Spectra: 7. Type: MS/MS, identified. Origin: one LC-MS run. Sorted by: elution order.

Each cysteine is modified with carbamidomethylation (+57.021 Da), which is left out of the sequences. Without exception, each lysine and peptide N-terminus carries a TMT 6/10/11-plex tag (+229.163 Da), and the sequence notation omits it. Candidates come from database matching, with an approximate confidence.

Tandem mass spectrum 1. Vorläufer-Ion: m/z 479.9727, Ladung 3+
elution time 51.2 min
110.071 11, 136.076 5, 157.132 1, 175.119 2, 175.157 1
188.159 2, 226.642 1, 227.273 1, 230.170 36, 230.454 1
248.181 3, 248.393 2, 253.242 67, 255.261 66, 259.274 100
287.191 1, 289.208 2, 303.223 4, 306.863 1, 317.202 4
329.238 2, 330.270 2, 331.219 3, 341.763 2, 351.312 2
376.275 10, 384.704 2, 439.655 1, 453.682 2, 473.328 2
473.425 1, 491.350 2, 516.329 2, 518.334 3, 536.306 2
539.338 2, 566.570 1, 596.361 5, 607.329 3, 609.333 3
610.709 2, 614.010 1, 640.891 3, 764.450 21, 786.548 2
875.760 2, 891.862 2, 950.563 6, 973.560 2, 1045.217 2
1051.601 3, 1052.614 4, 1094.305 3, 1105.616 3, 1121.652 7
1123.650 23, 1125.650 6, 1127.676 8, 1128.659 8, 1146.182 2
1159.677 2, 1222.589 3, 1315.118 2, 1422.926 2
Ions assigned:
mz,ion
376.275,y1 +K
539.338,y2 +Y
596.361,y3 +G
764.450,y5 +PA
317.202,b1 +S
289.208,a1
136.076,immonium Y
230.170,tag ion
Proposed sequence: SKPAGYK
Match probability: 0.90
Mods: only the fixed ones

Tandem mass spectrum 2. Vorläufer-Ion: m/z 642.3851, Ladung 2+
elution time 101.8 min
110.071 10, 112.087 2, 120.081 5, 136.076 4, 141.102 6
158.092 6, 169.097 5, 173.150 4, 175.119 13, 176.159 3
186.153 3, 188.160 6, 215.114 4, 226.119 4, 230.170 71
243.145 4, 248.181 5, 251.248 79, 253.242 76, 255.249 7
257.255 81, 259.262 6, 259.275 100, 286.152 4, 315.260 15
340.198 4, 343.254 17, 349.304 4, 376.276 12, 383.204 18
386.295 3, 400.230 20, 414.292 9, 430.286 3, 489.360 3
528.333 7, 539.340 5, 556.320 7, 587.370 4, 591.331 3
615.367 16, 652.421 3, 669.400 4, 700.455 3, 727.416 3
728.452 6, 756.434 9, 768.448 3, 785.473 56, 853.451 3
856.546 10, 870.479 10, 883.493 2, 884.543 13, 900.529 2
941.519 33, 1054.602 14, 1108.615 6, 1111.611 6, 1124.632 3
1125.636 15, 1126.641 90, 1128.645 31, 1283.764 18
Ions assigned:
mz,ion
175.119,y1 +R
400.230,y4 +PAG
556.320,y6 +GV
669.400,y7 +L
756.434,y8 +S
870.479,y9 +N
941.519,y10 +A
343.254,b1 +L
414.292,b2 +A
528.333,b3 +N
615.367,b4 +S
728.452,b5 +L
785.473,b6 +G
884.543,b7 +V
158.092,y1-17
215.114,y2-17
286.152,y3-17
383.204,y4-17
853.451,y9-17
768.448,b6-17
315.260,a1
386.295,a2
587.370,a4
700.455,a5
856.546,a7
1283.764,prec
226.119,int. PAG
112.087,immonium R-17
230.170,tag ion
Proposed sequence: LANSLGVPAGR
Match probability: 0.99
Mods: only the fixed ones

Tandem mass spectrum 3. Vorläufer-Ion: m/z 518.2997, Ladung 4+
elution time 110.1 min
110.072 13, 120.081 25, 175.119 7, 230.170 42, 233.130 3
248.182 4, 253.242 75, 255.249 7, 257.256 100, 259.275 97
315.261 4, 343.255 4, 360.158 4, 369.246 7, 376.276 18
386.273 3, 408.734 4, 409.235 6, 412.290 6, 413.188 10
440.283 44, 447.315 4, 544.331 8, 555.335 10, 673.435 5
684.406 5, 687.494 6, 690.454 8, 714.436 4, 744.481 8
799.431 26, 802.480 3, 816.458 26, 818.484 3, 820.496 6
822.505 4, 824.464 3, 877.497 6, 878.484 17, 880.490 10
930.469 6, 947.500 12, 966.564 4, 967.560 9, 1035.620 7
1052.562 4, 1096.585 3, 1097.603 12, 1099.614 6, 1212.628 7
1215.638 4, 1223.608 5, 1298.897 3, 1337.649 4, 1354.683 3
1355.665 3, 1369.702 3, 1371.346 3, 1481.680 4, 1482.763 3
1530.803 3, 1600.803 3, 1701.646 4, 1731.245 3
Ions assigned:
mz,ion
376.276,y1 +K
386.273,b1 +R
816.458,b5
408.734,b5^2+
947.500,b6 +M
1223.608,b8 +FE
1337.649,b9 +N
440.283,b2-17
684.406,b4-17
799.431,b5-17
930.469,b6-17
360.158,int. PFD
120.081,immonium F
230.170,tag ion
Proposed sequence: RAPFDMFENKK
Match probability: 0.99
Mods: only the fixed ones

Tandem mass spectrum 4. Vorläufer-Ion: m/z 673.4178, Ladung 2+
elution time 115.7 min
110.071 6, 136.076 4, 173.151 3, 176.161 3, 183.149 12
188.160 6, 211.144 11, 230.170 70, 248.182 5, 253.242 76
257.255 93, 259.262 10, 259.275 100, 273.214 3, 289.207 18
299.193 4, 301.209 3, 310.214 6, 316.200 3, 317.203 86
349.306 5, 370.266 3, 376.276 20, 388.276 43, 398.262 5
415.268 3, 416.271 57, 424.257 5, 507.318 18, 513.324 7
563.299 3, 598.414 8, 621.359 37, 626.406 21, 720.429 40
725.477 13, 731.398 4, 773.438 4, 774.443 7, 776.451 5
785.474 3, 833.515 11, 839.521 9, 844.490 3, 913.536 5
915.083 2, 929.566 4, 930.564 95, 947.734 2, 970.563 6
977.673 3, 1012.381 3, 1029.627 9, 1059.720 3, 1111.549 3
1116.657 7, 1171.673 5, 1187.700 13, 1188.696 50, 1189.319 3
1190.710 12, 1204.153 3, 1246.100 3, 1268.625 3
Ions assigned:
mz,ion
376.276,y1 +K
507.318,y2 +M
621.359,y3 +N
720.429,y4 +V
833.515,y5 +I
930.564,y6 +P
1029.627,y7 +V
317.203,b1 +S
416.271,b2 +V
513.324,b3 +P
626.406,b4 +I
725.477,b5 +V
839.521,b6 +N
970.563,b7 +M
913.536,y6-17
398.262,b2-18
289.207,a1
388.276,a2
598.414,a4
183.149,int. PI-28
211.144,int. PI
310.214,int. VPI
424.257,int. PIVN
230.170,tag ion
Proposed sequence: SVPIVNMK
Match probability: 0.99
Mods: only the fixed ones

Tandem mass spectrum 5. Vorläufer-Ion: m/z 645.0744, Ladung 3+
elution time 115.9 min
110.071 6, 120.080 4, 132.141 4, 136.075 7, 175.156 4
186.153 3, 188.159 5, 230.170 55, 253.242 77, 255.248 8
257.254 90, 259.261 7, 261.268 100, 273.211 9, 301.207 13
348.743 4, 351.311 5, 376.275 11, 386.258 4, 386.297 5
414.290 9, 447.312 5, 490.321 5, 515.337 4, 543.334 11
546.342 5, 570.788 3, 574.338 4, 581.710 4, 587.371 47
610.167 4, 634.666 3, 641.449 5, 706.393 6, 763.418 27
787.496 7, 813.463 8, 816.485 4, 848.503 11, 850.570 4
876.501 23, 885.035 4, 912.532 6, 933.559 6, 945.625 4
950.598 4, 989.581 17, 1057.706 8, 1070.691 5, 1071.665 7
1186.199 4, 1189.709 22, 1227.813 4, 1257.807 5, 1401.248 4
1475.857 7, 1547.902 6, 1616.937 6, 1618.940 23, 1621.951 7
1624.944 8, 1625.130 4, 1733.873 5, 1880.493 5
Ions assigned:
mz,ion
376.275,y1 +K
490.321,y2 +N
587.371,y3 +P
1057.706,y5 +IK
1227.813,y7 +GI
301.207,b1 +A
414.290,b2 +I
543.334,b3 +E
706.393,b4 +Y
763.418,b5 +G
876.501,b6 +I
989.581,b7 +I
273.211,a1
386.297,a2
515.337,a3
848.503,a6
641.449,int. GIIK
136.075,immonium Y
230.170,tag ion
Proposed sequence: AIEYGIIKPNK
Match probability: 0.99
Mods: only the fixed ones

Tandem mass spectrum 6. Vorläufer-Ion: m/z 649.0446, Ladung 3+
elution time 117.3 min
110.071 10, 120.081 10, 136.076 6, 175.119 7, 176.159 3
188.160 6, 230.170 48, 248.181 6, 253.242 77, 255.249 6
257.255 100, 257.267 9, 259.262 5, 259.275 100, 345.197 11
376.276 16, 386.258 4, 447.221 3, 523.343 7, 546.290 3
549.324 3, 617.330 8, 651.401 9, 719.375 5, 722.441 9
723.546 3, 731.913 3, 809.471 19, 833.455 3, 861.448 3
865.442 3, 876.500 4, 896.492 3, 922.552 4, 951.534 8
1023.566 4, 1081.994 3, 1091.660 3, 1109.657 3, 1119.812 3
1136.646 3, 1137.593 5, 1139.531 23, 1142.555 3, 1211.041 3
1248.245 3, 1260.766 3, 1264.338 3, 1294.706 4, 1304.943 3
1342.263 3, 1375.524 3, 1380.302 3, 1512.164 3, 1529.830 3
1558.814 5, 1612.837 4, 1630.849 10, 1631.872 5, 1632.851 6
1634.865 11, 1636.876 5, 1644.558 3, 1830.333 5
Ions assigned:
mz,ion
376.276,y1 +K
523.343,y2 +F
651.401,y4 +GA
722.441,y5 +A
809.471,y6 +S
922.552,y7 +I
876.500,b3 +CKE
1023.566,b4 +F
1136.646,b5 +I
1294.706,b7 +SA
120.081,immonium F
230.170,tag ion
Proposed sequence: CKEFISAGAFK
Match probability: 0.90
Mods: only the fixed ones

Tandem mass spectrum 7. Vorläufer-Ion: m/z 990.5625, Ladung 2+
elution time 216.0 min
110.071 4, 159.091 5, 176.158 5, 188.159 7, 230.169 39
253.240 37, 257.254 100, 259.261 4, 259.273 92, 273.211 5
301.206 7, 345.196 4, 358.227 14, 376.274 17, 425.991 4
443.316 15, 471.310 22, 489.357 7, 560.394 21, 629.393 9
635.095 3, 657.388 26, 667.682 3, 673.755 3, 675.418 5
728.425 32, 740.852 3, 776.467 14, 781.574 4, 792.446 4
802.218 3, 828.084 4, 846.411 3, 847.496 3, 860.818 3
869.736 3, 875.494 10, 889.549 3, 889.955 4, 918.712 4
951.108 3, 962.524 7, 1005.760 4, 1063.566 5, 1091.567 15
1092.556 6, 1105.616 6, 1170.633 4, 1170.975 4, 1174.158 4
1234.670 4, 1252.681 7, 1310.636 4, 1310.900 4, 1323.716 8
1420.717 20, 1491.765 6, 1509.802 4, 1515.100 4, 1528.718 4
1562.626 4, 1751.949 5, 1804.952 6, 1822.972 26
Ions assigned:
mz,ion
376.274,y1 +K
489.357,y2 +I
560.394,y3 +A
675.418,y4 +D
776.467,y5 +T
889.549,y6 +I
1105.616,y8 +SE
1252.681,y9 +F
1323.716,y10 +A
1509.802,y11 +W
301.206,b1 +A
358.227,b2 +G
471.310,b3 +L
657.388,b4 +W
728.425,b5 +A
875.494,b6 +F
962.524,b7 +S
1091.567,b8 +E
1420.717,b11 +ITD
1491.765,b12 +A
1234.670,y9-18
273.211,a1
443.316,a3
629.393,a4
847.496,a6
1063.566,a8
159.091,immonium W
230.169,tag ion
Proposed sequence: AGLWAFSEITDAIK
Match probability: 0.99
Mods: only the fixed ones

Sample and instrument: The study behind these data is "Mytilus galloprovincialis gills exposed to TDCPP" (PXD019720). Species of origin: Mytilus galloprovincialis. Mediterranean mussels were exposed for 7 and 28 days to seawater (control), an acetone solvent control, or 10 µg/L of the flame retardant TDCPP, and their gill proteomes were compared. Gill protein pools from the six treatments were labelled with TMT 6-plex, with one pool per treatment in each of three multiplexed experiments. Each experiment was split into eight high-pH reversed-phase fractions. Recorded for this sample: run type: fraction series; material: gills; mixed conditions: control, solvent control (acetone) and TDCPP 10 µg/L at 7 and 28 days; extract: high pH reversed-phase peptide fraction; fraction: fraction 7. Cleaved with trypsin. Instrument of acquisition: LTQ Orbitrap Elite.